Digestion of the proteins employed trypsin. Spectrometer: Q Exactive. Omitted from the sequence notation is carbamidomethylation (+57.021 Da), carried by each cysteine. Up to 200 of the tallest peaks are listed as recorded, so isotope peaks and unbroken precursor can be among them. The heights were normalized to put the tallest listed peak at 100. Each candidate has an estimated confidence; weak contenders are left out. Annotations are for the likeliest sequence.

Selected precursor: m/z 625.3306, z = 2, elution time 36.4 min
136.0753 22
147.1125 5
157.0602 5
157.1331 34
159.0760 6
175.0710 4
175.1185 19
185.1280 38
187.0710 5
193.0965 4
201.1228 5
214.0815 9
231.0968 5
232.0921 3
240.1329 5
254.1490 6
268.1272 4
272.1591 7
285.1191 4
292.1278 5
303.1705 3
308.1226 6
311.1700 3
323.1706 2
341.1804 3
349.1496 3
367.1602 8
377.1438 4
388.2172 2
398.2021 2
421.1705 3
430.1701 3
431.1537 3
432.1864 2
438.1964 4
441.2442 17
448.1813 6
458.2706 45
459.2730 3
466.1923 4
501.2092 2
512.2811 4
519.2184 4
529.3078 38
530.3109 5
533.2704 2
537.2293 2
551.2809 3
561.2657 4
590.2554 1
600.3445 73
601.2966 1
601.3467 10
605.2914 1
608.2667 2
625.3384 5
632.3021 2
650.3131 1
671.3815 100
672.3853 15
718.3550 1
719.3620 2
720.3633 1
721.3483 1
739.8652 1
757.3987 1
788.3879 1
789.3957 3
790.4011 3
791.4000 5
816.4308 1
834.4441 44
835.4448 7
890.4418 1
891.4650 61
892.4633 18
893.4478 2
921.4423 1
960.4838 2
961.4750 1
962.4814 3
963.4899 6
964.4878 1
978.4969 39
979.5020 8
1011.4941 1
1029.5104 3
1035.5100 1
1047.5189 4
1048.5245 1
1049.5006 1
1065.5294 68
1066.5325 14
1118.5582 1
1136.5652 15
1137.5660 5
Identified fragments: 136.0753 [Imm-Y], 157.0602 [int(SS-H2O)], 157.1331 [a2], 159.0760 [int(AS)], 175.0710 [int(SS)], 175.1185 [y1], 185.1280 [b2], 214.0815 [int(SSG-H2O)], 232.0921 [int(SSG)], 240.1329 [int(AAP)], 254.1490 [b3-H2O], 272.1591 [b3], 292.1278 [int(GYA)], 308.1226 [int(SGY)], 311.1700 [int(AAAP)], 341.1804 [b4-H2O], 398.2021 [b5-H2O], 441.2442 [y4-NH3], 458.2706 [y4], 459.2730 [y4 iso1], 512.2811 [y5-NH3], 529.3078 [y5], 530.3109 [y5 iso1], 533.2704 [y11++], 561.2657 [b6-H2O], 600.3445 [y6], 601.3467 [y6 iso1], 632.3021 [b7-H2O], 650.3131 [b7], 671.3815 [y7], 672.3853 [y7 iso1], 721.3483 [b8], 816.4308 [y8-H2O], 834.4441 [y8], 835.4448 [y8 iso1], 891.4650 [y9], 892.4633 [y9 iso1], 960.4838 [y10-H2O], 961.4750 [y10-NH3], 978.4969 [y10], 979.5020 [y10 iso1], 1047.5189 [y11-H2O], 1048.5245 [y11-H2O iso1], 1065.5294 [y11], 1066.5325 [y11 iso1], 1118.5582 [y12-H2O], 1136.5652 [y12], 1137.5660 [y12 iso1]
Match: LASSGYAAAPSVR
ID confidence: 0.99
Chemical formula: C54H88N16O18 | Mass error: +0.3 ppm | Matched intensity: 85% | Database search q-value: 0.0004 | Precursor neutral mass: 1248.647 Da | Order taken from the database: P10-V12